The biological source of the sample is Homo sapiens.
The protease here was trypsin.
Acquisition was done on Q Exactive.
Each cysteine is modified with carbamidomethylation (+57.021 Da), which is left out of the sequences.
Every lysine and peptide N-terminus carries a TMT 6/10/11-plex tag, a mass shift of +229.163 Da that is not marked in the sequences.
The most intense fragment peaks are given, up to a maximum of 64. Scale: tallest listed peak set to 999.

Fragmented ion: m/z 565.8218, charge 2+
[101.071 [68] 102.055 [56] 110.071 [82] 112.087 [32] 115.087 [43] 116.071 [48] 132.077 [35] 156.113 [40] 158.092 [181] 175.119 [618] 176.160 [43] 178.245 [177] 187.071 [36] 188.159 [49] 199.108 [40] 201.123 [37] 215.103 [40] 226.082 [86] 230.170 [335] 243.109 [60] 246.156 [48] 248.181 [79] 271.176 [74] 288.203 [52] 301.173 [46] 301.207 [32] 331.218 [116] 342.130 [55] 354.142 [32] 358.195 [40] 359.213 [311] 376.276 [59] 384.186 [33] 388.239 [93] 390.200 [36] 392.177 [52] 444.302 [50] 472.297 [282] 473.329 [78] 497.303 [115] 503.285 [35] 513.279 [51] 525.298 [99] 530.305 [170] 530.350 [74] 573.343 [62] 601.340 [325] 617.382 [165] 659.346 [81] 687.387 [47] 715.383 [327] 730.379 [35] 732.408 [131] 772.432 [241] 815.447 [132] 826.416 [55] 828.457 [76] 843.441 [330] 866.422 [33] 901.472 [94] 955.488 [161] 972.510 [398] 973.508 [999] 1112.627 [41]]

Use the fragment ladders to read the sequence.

The neutral mass calculated from the precursor m/z 565.8218 and charge 2+ is 1129.629 Da.

Stepping through the y ions from the C-terminus, beginning from water plus a proton (19.018):
y1 175.119: +156.101 = R
y2 288.203: +113.084 = L/I
y4 530.305: +242.102 = perhaps N + Q (order unknown)
y5 659.346: +129.041 = E
y6 772.432: +113.086 = L/I
Gap between the last y ion and the whole peptide (MH+): 358.20 = E with the terminal +229.16

b series read N-terminus first; origin at a proton (1.007):
b1 359.213: +358.206 = E with the terminal +229.16
b2 472.297: +113.084 = L/I
b3 601.340: +129.043 = E
b4 715.383: +114.043 = N
b5 843.441: +128.058 = Q
What remains between the final b ion and the whole peptide (MH+, less water)? 269.18 = perhaps L/I + R (order unknown)

Matched peptide: EIENQLR. Calculated mass: 1129.629 Da. The mass differences alone cannot distinguish L from I.

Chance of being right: 99%
Peak labels: immonium Q at 101.07; immonium E at 102.06; immonium R-NH3 at 112.09; y1-NH3 at 158.09; y1 at 175.12; tag ion at 230.17; int NQ at 243.11; y2-NH3 at 271.18; y2 at 288.20; a1 at 331.22; b1 at 359.21; a2 at 444.30; b2 at 472.30; y4-NH3 at 513.28; y4 at 530.31; a3 at 573.34; b3 at 601.34; y5 at 659.35; a4 at 687.39; b4 at 715.38; y6 at 772.43; a5 at 815.45; b5-NH3 at 826.42; b5 at 843.44